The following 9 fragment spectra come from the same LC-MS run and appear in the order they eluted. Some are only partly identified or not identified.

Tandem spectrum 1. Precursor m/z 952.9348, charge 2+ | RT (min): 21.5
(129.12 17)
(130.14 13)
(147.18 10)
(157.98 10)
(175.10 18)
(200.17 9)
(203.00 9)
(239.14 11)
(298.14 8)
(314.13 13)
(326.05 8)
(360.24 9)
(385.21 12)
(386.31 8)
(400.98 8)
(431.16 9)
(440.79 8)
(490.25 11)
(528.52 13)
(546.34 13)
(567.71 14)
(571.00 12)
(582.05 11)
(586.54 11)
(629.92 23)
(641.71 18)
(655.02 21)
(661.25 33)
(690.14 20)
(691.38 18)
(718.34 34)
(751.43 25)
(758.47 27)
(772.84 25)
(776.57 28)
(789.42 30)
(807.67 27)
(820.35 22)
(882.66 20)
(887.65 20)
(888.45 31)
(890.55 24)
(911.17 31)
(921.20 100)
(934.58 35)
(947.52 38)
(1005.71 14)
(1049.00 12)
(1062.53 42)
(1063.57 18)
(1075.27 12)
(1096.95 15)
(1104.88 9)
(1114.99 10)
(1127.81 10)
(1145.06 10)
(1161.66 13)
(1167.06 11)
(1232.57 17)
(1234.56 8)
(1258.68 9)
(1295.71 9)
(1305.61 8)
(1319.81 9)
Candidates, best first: none found
Precursor neutral mass: 1903.855 Da

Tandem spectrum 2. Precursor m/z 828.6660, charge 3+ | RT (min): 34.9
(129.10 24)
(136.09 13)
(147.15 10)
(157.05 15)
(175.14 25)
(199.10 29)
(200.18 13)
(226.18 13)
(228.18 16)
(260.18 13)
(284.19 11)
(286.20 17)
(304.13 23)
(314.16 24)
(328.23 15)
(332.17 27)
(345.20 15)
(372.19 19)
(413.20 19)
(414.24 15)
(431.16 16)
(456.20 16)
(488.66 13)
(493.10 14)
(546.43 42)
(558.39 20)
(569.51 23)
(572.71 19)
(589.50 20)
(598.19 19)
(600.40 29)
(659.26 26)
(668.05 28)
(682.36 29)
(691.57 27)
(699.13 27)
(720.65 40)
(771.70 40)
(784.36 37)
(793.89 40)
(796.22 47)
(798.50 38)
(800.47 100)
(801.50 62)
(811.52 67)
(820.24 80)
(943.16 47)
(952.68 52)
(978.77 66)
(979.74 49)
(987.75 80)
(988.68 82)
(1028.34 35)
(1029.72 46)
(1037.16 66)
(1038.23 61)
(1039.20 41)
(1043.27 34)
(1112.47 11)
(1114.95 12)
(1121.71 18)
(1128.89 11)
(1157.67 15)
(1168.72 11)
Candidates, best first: no peptide assigned
Precursor neutral mass: 2482.976 Da

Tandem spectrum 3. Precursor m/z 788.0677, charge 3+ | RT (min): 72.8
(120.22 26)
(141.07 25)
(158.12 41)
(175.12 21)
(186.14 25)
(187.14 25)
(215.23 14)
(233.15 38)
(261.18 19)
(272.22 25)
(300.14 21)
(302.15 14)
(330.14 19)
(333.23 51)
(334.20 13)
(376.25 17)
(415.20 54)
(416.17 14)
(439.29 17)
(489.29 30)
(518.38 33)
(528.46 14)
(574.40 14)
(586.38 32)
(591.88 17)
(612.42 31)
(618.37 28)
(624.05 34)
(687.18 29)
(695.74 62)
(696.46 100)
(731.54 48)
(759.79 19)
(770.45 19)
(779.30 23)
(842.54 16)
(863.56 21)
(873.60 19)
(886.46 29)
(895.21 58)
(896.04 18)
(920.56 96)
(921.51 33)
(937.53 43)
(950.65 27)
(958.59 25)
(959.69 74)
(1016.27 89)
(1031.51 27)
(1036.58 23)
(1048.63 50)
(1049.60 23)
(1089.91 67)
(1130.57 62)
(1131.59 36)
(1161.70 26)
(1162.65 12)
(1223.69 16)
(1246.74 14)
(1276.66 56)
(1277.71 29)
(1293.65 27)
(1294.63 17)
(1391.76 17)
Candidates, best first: no confident match
Precursor neutral mass: 2361.181 Da

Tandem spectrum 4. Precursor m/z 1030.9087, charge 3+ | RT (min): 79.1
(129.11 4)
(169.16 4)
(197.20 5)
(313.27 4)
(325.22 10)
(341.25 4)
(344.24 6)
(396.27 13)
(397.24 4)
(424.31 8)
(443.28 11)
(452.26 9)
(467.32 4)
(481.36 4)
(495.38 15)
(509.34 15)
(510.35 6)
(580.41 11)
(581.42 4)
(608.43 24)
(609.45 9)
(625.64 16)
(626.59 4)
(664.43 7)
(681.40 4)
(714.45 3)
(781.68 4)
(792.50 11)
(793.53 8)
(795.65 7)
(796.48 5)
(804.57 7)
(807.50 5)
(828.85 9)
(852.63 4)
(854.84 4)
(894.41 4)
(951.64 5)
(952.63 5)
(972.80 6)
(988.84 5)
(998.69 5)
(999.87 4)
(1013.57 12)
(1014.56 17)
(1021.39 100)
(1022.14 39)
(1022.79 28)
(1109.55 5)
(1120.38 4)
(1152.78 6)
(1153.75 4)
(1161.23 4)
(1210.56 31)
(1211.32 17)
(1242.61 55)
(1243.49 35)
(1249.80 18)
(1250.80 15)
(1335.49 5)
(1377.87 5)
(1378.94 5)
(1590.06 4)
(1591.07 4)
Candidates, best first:
* VPVQALPM[+15.9949]VVPPQEPDKPPANVATTLPIR (prob. 90%)
Share of listed intensity explained: 54%
Precursor neutral mass: 3089.704 Da
What each peak is:
1152.78 y11
1249.80 y12
625.64 y12^2+
1377.87 y13
1590.06 y15
795.65 y15^2+
972.80 y18^2+
1021.39 y19^2+
1120.38 y21^2+
1242.61 y23^2+
828.85 y23^3+
197.20 b2
424.31 b4
495.38 b5
608.43 b6
951.64 b9
481.36 y4-17
169.16 a2
396.27 a4
580.41 a6
1022.79 a10
609.45 b6 iso1
1153.75 y11 iso1
1250.80 y12 iso1
1378.94 y13 iso1
1591.07 y15 iso1

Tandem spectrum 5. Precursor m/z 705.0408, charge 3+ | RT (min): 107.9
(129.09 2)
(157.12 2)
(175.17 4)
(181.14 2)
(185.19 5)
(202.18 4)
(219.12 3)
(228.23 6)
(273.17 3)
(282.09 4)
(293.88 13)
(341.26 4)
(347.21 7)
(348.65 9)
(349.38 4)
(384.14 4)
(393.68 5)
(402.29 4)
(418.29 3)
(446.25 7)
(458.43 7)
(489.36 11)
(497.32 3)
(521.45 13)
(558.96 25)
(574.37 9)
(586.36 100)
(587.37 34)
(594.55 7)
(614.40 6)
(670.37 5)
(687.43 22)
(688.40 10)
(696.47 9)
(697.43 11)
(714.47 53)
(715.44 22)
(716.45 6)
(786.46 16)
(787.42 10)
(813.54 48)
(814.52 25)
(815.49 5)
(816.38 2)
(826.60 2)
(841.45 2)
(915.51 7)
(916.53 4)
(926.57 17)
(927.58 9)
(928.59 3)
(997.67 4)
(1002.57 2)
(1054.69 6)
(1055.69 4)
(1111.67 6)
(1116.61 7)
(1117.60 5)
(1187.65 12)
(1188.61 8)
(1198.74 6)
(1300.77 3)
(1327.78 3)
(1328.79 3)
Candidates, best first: no confident match
Precursor neutral mass: 2112.101 Da

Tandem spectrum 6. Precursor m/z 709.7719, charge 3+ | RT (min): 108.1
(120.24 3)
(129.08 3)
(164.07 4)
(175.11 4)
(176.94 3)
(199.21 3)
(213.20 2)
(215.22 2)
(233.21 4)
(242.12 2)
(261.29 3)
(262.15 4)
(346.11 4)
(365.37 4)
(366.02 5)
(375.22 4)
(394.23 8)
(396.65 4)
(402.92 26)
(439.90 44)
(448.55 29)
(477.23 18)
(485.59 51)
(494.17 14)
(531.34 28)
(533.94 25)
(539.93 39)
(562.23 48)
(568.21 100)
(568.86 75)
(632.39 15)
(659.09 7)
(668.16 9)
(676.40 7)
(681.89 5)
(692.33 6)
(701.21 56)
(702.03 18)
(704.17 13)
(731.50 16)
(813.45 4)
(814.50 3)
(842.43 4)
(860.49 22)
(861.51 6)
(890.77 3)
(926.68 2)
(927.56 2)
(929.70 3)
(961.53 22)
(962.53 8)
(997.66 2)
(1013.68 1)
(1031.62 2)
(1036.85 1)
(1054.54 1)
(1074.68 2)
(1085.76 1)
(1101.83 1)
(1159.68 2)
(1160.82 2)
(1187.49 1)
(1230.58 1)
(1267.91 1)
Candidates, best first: unknown
Precursor neutral mass: 2126.294 Da

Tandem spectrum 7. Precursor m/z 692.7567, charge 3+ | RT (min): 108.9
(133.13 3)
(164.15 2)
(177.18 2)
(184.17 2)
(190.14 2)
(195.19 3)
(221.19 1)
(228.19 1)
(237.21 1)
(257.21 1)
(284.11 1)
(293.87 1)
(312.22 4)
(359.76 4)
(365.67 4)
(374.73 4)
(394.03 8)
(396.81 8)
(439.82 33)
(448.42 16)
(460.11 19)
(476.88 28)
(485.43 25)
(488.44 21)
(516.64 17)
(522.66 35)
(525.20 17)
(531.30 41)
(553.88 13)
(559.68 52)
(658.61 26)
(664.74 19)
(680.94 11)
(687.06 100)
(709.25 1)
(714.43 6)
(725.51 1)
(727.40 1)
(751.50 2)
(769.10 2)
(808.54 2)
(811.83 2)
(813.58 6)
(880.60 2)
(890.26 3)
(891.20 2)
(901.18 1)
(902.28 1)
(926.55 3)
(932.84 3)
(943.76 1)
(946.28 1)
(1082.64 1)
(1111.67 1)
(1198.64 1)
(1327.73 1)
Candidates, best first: none found
Precursor neutral mass: 2075.248 Da

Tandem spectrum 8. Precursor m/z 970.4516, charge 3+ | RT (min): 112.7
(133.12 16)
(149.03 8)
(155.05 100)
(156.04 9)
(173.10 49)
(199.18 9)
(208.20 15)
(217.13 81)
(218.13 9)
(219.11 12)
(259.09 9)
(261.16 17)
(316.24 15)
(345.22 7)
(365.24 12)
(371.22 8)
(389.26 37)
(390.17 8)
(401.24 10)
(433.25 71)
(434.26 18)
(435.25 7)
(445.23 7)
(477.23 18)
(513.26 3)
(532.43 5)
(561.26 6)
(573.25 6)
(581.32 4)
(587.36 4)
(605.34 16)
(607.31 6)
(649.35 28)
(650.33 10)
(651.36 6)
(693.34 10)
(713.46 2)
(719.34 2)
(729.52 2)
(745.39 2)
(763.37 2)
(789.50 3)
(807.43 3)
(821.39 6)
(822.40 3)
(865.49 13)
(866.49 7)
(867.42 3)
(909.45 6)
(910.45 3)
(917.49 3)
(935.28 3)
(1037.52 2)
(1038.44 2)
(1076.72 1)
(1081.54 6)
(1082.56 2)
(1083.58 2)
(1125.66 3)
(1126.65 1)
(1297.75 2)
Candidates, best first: no peptide assigned
Precursor neutral mass: 2908.333 Da

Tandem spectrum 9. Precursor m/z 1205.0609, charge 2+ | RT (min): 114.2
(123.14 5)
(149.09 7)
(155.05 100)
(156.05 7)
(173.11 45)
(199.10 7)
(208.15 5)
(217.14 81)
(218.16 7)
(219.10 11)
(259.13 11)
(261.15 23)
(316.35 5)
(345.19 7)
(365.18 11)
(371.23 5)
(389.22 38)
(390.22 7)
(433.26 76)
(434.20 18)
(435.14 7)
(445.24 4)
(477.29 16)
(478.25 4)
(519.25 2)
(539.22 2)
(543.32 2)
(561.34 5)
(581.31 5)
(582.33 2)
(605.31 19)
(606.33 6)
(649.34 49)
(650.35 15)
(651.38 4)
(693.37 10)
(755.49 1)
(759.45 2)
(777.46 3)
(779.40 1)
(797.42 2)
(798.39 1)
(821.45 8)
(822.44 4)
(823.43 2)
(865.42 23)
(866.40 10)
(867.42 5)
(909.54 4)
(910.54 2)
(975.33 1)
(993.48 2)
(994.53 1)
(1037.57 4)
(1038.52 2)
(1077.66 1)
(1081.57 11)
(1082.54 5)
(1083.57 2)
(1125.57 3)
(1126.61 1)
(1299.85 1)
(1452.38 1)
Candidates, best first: none found
Precursor neutral mass: 2408.107 Da

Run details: Sample from Homo sapiens. The study asks which proteins associate with the CTP synthetase CTPS1. GFP-tagged CTPS1 or GFP alone was stably expressed in CTPS1-knockout HEK293T cells and pulled down with anti-GFP beads for interactor identification by LC-MS/MS, with four independent samples per bait. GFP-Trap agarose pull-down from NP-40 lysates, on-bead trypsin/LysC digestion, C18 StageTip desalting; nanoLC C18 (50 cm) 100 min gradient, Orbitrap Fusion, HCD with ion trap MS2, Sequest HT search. The sample: strain: HEK293T; material: cells; extract: GFP-Trap immunoprecipitate, on-bead tryptic digest. Proteins were subjected to digestion with trypsin. Mass spectrometer Orbitrap Fusion, fragmentation HCD. Fragment m/z values are accurate only to about 0.5.